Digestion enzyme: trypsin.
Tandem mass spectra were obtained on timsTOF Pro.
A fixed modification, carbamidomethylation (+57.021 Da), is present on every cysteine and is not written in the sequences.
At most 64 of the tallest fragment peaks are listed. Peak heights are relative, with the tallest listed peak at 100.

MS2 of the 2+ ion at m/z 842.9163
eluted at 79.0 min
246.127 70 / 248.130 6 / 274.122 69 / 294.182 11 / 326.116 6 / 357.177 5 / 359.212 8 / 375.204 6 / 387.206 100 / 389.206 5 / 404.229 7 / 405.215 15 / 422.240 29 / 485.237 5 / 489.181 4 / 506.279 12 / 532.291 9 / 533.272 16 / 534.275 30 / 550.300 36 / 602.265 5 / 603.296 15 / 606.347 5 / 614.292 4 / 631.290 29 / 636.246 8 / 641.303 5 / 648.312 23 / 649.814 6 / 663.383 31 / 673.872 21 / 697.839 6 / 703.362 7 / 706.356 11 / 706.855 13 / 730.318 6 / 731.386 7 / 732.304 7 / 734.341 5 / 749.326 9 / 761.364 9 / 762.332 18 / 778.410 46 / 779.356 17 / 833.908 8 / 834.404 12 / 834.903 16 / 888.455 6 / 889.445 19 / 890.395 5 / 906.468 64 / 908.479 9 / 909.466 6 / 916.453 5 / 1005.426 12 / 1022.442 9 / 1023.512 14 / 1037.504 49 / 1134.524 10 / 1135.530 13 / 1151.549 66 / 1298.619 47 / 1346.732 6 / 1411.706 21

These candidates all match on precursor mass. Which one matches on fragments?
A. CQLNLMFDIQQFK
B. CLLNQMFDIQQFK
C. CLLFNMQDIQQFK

C (CLLFNMQDIQQFK). The number of matched b and y ions is 7 for A, 13 for B and 19 for C.

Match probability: 99%
Fragment matches: 294.182 y2, 422.240 y3, 550.300 y4, 663.383 y5, 778.410 y6, 906.468 y7, 1037.504 y8, 1151.549 y9, 1298.619 y10, 649.814 y10++, 1411.706 y11, 706.356 y11++, 274.122 b2, 387.206 b3, 534.275 b4, 648.312 b5, 779.356 b6, 1022.442 b8, 1135.530 b9, 404.229 y3-H2O, 405.215 y3-NH3, 532.291 y4-H2O, 533.272 y4-NH3, 888.455 y7-H2O, 889.445 y7-NH3, 1134.524 y9-NH3, 641.303 y10-NH3++, 697.839 y11-NH3++, 631.290 b5-NH3, 762.332 b6-NH3, 890.395 b7-NH3, 1005.426 b8-NH3, 246.127 a2, 359.212 a3, 506.279 a4, 833.908 precursor-H2O++, 834.404 precursor-NH3++, 357.177 int(QDI), 375.204 int(LFN), 485.237 int(QDIQ), 706.855 y11++ isotope, 834.903 precursor-NH3++ isotope